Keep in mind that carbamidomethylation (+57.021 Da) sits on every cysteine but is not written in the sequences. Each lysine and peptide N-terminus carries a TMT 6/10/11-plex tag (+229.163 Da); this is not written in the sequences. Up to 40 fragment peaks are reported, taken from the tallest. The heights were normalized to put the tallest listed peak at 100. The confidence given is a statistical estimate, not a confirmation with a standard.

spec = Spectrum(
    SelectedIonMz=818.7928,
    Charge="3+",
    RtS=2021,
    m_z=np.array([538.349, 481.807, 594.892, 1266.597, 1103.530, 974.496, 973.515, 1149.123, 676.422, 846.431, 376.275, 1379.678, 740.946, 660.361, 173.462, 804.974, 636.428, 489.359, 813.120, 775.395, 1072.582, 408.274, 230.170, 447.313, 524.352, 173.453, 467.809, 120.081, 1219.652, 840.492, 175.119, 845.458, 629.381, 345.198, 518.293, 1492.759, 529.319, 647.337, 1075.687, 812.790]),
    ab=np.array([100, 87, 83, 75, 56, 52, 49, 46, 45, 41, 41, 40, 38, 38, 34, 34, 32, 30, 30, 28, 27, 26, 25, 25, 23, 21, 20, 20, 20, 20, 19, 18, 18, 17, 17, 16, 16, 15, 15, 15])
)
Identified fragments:
ion	m/z
Imm-F	120.081
y1	175.119
cleaved tag	230.170
b1	345.198
b3++	408.274
b4++	481.807
y4	518.293
b5++	538.349
b6++	594.892
y5	647.337
b7++	676.422
b8++	740.946
y6	775.395
b9++	804.974
precursor-H2O+++	812.790
precursor-NH3+++	813.120
b10++	840.492
y7	846.431
y8	974.496
b5	1075.687
y9	1103.530
y10	1266.597
y11	1379.678
y12	1492.759
Best hit: DKIFLLYEQAQEEITR, firm, 99%
Mods: only the fixed ones
Calculated monoisotopic mass: 2453.3572 Da
Explained intensity: 67%
Species: Homo sapiens

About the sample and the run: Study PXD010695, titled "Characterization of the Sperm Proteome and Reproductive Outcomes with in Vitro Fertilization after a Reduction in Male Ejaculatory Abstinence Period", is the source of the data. The sample was taken from Homo sapiens. Conditions of this sample: material: sperm from semen; clinical group: normal. The protease used was trypsin. Note that the data were acquired on Orbitrap Fusion with HCD fragmentation.